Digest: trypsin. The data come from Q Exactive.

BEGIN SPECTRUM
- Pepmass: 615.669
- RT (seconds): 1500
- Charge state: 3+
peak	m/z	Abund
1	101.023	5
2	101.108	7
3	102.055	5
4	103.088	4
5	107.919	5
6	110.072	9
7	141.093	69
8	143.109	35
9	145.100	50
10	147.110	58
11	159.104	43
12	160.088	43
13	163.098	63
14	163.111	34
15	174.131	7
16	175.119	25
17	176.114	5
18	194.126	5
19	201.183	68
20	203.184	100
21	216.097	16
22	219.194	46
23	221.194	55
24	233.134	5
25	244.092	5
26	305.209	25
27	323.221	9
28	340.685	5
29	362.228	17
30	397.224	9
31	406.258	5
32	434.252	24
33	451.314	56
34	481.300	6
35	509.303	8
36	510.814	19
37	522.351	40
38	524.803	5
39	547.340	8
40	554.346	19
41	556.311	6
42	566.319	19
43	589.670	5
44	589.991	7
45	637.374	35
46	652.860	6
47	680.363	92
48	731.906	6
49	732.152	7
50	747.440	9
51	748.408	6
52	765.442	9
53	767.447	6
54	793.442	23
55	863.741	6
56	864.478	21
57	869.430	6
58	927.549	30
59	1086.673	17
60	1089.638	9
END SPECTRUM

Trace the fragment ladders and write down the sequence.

The 3+ precursor ion, m/z 615.669, has neutral mass 1843.985 Da.

From the C-terminus, the y series, with water plus one proton (19.018) as its origin:
y1 451.314: +432.296 = K(+304.21)
y2 522.351: +71.037 = A
y3 637.374: +115.023 = D
Beyond the last y ion, up to the whole peptide (MH+): 1207.62 = a stretch of undetermined residues

b ions in order from the N-terminus, measured from a proton (1.007):
b1 362.228: +361.221 = G with the terminal +304.21
b2 509.303: +147.075 = F
b3 566.319: +57.016 = G
b4 680.363: +114.044 = N
b5 793.442: +113.079 = L/I
b6 864.478: +71.036 = A

Joining the ladders at b 864.478 and y 637.374: 344.15 = a stretch of undetermined residues

That gives (itraq8)-GFGNLA<344.15>DAK(itraq8); these steps do not settle the rest. Mass does not tell L from I, so L stands for either.

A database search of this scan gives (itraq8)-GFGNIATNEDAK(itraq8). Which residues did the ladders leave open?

TNE accounts for the 344.15 gap (calc. 344.133).
Peptide mass: 1843.989 Da (calculated).

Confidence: firm
What each peak is: 102.055 = imm(E); 305.209 = cleaved tag; 362.228 = b1; 451.314 = y1; 481.300 = a2; 509.303 = b2; 522.351 = y2; 566.319 = b3; 637.374 = y3; 680.363 = b4; 748.408 = y4-H2O; 793.442 = b5; 864.478 = b6